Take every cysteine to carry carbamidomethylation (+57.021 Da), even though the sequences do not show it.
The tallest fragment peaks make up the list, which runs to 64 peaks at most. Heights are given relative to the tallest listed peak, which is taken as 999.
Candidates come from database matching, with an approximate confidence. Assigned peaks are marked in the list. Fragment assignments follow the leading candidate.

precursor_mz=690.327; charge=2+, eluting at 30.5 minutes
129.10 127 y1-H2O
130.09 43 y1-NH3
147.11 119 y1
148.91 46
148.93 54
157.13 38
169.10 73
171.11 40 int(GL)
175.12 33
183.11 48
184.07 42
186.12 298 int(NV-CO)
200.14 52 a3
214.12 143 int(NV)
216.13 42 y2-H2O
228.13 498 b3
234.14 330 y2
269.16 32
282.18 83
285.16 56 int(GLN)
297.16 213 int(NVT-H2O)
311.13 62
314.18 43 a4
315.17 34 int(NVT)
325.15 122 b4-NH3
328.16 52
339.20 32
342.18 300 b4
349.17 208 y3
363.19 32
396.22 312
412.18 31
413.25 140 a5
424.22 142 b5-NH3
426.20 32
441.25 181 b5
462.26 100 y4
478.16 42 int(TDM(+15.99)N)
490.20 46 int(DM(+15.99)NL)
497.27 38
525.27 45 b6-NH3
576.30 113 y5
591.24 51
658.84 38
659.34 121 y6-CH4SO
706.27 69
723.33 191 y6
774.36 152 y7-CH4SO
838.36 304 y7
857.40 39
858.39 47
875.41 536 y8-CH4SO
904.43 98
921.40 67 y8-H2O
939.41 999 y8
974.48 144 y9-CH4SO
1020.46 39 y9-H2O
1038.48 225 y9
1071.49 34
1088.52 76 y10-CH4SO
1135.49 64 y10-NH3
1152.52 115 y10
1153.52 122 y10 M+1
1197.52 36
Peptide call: GGLNVTDM(+15.99)NLDSK
Estimated confidence: 99%
Alternative assignments: none close
Modifications: oxidation on M8
Chemical formula: C55H94N16O23S
Calculated mass: 1378.6398 Da
Bonds covered: 10 of 12
Protein: Uncharacterized protein (CTM62_04450, A0A2D3M3Q3)
Location: 31-43
Protein's organism: Prevotella intermedia
Observed mass: 1378.639 Da
Order not fixed by the main ion series: G1-L3

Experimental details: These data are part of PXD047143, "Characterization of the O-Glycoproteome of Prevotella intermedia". Sample from Prevotella intermedia ATCC 25611 = DSM 20706. Conditions of this sample: strain: ATCC 25611. Enzyme: trypsin. The instrument was Orbitrap Fusion Lumos.